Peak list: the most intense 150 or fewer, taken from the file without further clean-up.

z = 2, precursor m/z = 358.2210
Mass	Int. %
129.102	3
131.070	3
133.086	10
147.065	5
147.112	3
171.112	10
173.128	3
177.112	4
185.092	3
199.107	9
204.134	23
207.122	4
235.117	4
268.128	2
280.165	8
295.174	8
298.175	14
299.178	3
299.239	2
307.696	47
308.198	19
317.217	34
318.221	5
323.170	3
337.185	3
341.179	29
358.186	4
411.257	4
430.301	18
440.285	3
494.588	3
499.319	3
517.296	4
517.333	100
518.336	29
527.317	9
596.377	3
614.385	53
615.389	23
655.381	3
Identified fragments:
147.112 y(1) +K
204.134 y(2) +G
317.217 y(3) +L
430.301 y(4) +I
517.333 y(5) +S
614.385 y(6) +P
307.696 y(6)^2
199.107 b(2) +TP
129.102 y(1)-18
499.319 y(5)-18
596.377 y(6)-18
268.128 b(3)-18
171.112 a(2)
185.092 internal PS
280.165 internal PSI-18
298.175 internal PSI
411.257 internal PSIL
299.178 internal PSI 13C
308.198 y(6)^2 13C
318.221 y(3) 13C
518.336 y(5) 13C
615.389 y(6) 13C
Match: TPSILGK
How sure: 99%
PTMs: none
Formula: C32H58N8O10
Calculated monoisotopic mass: 714.4276 Da
Error: -0.2 ppm
Intensity explained: 80%
Backbone bonds with an ion: 6 of 6
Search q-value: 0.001
Source protein: Uncharacterized protein (SS50377_17971, V6LFD5)
Residues the ladder does not order: none

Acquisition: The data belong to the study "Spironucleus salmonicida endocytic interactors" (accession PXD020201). Species sampled: Spironucleus salmonicida. Experimental condition: extract: native anti-HA co-immunoprecipitation eluate. The proteins had been digested by trypsin. These spectra were measured on Orbitrap Fusion Lumos.